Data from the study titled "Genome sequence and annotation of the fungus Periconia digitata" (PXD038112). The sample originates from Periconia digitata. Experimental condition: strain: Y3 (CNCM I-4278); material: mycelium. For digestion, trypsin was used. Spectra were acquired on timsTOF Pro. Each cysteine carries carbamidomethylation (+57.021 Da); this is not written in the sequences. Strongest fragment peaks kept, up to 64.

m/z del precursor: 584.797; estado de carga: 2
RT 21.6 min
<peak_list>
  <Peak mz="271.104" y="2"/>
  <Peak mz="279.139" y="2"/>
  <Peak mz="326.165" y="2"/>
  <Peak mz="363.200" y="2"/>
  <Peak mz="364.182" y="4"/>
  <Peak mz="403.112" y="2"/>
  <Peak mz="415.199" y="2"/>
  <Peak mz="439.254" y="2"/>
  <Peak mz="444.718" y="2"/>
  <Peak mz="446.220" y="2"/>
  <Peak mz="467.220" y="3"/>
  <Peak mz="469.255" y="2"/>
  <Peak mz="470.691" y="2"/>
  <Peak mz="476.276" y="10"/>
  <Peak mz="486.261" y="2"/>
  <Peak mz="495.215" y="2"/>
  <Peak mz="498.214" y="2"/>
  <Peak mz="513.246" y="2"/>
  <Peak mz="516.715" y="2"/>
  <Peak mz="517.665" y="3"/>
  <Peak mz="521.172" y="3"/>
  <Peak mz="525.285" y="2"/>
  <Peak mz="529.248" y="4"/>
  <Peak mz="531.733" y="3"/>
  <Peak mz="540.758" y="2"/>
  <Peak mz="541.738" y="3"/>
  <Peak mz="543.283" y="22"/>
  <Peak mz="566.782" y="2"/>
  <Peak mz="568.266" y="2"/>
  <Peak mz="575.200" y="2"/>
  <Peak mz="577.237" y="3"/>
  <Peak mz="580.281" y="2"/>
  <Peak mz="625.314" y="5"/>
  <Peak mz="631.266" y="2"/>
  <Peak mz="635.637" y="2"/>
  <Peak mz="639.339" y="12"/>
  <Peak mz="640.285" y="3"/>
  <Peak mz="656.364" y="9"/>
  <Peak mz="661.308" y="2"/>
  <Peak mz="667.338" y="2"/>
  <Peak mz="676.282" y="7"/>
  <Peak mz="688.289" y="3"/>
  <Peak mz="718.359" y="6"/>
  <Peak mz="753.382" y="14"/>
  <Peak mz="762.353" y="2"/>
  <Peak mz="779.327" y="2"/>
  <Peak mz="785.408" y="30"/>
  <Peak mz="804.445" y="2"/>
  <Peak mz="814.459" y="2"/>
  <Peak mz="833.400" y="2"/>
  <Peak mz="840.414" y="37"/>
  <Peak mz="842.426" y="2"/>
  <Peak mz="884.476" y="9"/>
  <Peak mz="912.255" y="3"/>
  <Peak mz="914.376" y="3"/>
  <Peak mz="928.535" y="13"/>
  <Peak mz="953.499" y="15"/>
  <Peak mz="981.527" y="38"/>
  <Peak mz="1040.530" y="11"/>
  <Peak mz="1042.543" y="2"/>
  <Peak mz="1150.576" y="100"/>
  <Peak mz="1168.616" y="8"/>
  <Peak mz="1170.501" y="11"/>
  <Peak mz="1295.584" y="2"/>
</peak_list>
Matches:
#1 QSLSNYLSTR	0.99
PTMs: none
Calculated monoisotopic mass: 1167.5884 Da
Intensity explained: 24%
Bonds covered: 7 of 9
Protein match: Nucleolar protein 58 (PDIGIT_LOCUS15381, A0A9W4UWE8)
Residues: 270-279
Organism: Periconia digitata
Annotated peaks:
363.200 → y3
364.182 → internal YLS
476.276 → y4
639.339 → y5
676.282 → b6-NH3
753.382 → y6
840.414 → y7
953.499 → y8
1040.530 → y9
Likely co-fragmented peptide: ADPVELPAEAR (2+), giving y5 543.283, b6 625.314, y6 656.364, y7 785.408, y8 884.476, y9 981.527